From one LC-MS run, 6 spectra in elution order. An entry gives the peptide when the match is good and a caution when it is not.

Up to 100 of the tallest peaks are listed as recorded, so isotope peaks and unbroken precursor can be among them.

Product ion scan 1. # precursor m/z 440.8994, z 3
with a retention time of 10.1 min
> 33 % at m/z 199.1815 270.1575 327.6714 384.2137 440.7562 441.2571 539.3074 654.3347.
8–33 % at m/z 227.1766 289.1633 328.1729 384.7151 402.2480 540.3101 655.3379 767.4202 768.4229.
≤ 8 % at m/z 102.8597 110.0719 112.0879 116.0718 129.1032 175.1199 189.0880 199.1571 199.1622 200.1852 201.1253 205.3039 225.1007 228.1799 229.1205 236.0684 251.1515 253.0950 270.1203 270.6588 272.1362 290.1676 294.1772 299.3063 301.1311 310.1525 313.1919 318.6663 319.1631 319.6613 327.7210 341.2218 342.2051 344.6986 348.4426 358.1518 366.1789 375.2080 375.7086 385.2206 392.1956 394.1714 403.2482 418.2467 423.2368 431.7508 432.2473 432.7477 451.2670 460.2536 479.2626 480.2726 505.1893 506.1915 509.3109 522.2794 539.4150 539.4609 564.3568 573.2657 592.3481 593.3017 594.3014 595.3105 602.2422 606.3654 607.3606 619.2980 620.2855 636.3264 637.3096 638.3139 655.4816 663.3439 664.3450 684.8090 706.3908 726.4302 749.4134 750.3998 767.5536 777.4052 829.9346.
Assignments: 294.18 = y2 +FK, 509.31 = y4 +SK, 606.37 = y5 +P, 301.13 = b2 +YH, 358.15 = b3 +G, 505.19 = b4 +M(ox), 253.10 = b4^2, 602.24 = b5 +P, 129.10 = y1-H2O, 110.07 = imm. H, 506.19 = b4 iso1
Candidate: YHGM(ox)PLPSKFK, 45%

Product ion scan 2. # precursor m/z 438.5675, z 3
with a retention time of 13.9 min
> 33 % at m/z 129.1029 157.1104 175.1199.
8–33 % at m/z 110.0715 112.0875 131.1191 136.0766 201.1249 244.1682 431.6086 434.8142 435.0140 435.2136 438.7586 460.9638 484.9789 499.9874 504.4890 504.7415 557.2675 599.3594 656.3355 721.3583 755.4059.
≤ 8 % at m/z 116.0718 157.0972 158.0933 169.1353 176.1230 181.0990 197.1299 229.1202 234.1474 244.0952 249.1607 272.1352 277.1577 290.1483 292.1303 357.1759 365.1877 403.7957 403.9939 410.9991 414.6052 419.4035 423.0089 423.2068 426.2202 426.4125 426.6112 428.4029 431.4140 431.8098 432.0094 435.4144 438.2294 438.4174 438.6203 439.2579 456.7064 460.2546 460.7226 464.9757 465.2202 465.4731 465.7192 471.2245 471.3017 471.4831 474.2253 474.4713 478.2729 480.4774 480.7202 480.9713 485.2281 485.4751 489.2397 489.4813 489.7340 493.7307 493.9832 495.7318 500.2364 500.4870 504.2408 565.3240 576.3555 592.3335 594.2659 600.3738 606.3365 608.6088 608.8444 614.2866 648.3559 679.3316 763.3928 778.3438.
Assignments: 175.12 = y1 +R, 426.22 = y3 +HN, 557.27 = y4 +M, 656.34 = y5 +V, 755.41 = y6 +V, 292.13 = b2 +YQ, 157.11 = y1-H2O, 158.09 = y1-NH3, 272.14 = y2-NH3, 110.07 = imm. H, 112.09 = imm. R-NH3, 136.08 = imm. Y, 176.12 = y1 iso1
Candidate: YQAPVVVMHNR, 99%
Calculated mass: 1312.6710 Da; Residues the ladder does not order: Y1-Q2, A3-V5, H9-N10
Probable co-eluting peptide: GVDQLMSK/2 at m/z 439.23, with 157.10 = b2, 234.15 = y2, 365.19 = y3, 478.27 = y4, 606.34 = y5, 721.36 = y6

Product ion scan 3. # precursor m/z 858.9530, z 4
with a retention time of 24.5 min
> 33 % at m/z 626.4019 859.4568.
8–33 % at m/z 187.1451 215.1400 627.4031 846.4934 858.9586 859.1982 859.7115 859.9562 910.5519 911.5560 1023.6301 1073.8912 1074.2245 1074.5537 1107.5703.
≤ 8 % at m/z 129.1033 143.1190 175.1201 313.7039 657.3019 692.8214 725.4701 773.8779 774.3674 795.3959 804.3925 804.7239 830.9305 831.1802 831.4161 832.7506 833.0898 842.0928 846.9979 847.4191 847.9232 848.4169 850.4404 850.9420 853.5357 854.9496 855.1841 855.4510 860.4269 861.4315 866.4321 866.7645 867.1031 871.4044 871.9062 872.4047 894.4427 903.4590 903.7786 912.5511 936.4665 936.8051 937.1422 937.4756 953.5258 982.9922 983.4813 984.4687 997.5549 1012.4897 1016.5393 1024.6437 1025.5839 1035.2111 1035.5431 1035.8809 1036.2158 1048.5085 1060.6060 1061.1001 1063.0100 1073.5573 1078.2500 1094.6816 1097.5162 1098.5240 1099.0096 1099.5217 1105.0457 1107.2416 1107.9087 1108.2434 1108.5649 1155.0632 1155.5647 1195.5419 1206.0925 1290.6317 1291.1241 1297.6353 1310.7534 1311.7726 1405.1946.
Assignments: 175.12 = y1 +R, 626.40 = y5, 313.70 = y5^2, 725.47 = y6 +V, 853.54 = y7 +Q, 910.55 = y8 +G, 1023.63 = y9 +L, 1094.68 = y10 +A, 1310.75 = y12 +SE, 846.49 = y16^2, 1060.61 = y21^2, 1035.21 = y32^3, 1073.56 = y33^3 +D, 1107.24 = y34^3 +T, 215.14 = b2 +IT, 657.30 = b14^2, 692.82 = b15^2 +A, 871.40 = b19^2, 1012.49 = b22^2 +PGK, 1290.63 = b28^2, 936.47 = b30^3 +QV, 187.15 = a2, 627.40 = y5 iso1, 847.00 = y16^2 iso1, 871.91 = b19^2 iso1, 872.40 = b19^2 iso2, 911.56 = y8 iso1, 912.55 = y8 iso2, 936.81 = b30^3 iso1, 937.14 = b30^3 iso2, 937.48 = b30^3 iso3, 1035.54 = y32^3 iso1, 1035.88 = y32^3 iso2, 1036.22 = y32^3 iso3, 1061.10 = y21^2 iso1, 1073.89 = y33^3 iso1, 1074.22 = y33^3 iso2, 1074.55 = y33^3 iso3, 1107.57 = y34^3 iso1, 1107.91 = y34^3 iso2, 1108.24 = y34^3 iso3, 1291.12 = b28^2 iso1
Candidate: ITDGGGGGRPDMAQAGGKDPGKVSEALGQVPQIIR, 99%
Calculated mass: 3431.7579 Da; Residues the ladder does not order: G4-Q14, G16-D19, P20-K22, S24-E25, P31-I34

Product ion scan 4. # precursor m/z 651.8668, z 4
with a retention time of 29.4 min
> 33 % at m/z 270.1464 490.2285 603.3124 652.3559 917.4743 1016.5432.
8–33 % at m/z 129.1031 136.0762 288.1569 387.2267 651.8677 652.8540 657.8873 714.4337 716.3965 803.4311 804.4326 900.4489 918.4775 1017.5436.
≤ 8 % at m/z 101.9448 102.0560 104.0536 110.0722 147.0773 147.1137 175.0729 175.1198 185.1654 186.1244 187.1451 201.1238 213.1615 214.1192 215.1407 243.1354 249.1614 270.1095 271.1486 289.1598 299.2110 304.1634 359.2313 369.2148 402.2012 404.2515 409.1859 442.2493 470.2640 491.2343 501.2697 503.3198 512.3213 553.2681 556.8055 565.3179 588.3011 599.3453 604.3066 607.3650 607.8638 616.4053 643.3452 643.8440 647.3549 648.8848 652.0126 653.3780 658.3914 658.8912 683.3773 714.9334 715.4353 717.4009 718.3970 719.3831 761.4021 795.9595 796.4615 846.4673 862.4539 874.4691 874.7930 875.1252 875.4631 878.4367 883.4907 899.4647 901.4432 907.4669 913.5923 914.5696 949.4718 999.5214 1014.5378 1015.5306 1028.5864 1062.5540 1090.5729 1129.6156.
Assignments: 147.11 = y1 +K, 404.25 = y3 +KE, 503.32 = y4 +V, 616.41 = y5 +I, 1028.59 = y9, 607.37 = y11^2 +GK, 657.89 = y12^2 +T, 714.43 = y13^2 +L, 795.96 = y14^2 +Y, 299.21 = b3 +IGK, 512.32 = b5 +NV, 883.49 = b8 +LEE, 442.25 = b8^2, 1014.54 = b9 +M, 129.10 = y1-H2O, 387.23 = y3-NH3, 648.88 = y12-H2O^2, 369.21 = b7-NH3^2, 647.35 = precursor-H2O^4, 651.87 = precursor^4, 402.20 = internal TGKD, 102.06 = imm. E, 104.05 = imm. M, 136.08 = imm. Y, 607.86 = y11^2 iso1, 658.39 = y12^2 iso1, 658.89 = y12^2 iso2, 714.93 = y13^2 iso1, 715.44 = y13^2 iso2, 796.46 = y14^2 iso1
Candidate: IGKNVLEEMYLTGKDPSLIVKEK, 99%
Calculated mass: 2603.4244 Da; Residues the ladder does not order: I1-K3, N4-V5, L6-E8, G13-K14, D15-L18, K21-E22

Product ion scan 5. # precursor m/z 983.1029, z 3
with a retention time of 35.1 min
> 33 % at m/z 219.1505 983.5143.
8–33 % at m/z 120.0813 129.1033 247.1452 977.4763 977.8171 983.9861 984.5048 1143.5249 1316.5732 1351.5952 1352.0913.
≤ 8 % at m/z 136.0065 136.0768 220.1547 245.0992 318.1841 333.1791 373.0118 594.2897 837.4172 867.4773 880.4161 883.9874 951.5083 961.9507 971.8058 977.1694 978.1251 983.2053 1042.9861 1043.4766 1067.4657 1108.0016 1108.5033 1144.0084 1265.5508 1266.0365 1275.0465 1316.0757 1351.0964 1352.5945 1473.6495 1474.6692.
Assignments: 333.18 = y3 +GEK, 594.29 = y5 +FN, 837.42 = y8 +ATA, 1067.47 = y10 +DD, 1473.65 = y13 +DYK, 1042.99 = y17^2, 1351.10 = y23^2, 247.15 = b2 +VF, 318.18 = b3 +A, 1474.67 = b12, 129.10 = y1-H2O, 219.15 = a2, 120.08 = imm. F, 136.08 = imm. Y, 220.15 = a2 iso1, 1351.60 = y23^2 iso1, 1352.09 = y23^2 iso2, 1352.59 = y23^2 iso3
Candidate: VFATDEAEYYWVDYKDDATAFNGEK, 90%
Calculated mass: 2946.2872 Da; Residues the ladder does not order: V1-F2, T4-E8, Y9-V12, D13-K15, A18-A20, F21-N22, G23-K25

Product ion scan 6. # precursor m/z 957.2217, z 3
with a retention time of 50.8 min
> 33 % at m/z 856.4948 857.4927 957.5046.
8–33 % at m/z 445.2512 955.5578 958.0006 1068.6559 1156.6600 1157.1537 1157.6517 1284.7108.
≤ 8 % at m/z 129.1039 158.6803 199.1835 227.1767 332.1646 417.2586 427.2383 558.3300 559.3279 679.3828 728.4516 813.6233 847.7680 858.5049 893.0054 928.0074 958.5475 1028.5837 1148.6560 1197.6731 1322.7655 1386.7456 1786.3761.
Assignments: 856.49 = y8, 955.56 = y9 +V, 1068.66 = y10 +L, 1197.67 = y11 +E, 1284.71 = y12 +S, 1156.66 = y22^2, 227.18 = b2 +LL, 445.25 = b4 +SM, 558.33 = b5 +L, 427.24 = b4-H2O, 893.01 = b17-NH3^2, 199.18 = a2, 417.26 = a4, 332.16 = internal LSM, 857.49 = y8 iso1, 1157.15 = y22^2 iso1, 1157.65 = y22^2 iso2
Candidate: LLSMLPPLHVALAQTSELVPTVAEALR, 90%
Calculated mass: 2868.6147 Da; Residues the ladder does not order: S3-M4, P6-T15, P20-R27

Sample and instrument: Sample species: Acididesulfobacillus acetoxydans. Proteolysis was carried out with trypsin. Run on Orbitrap Exploris 480, fragmented with HCD.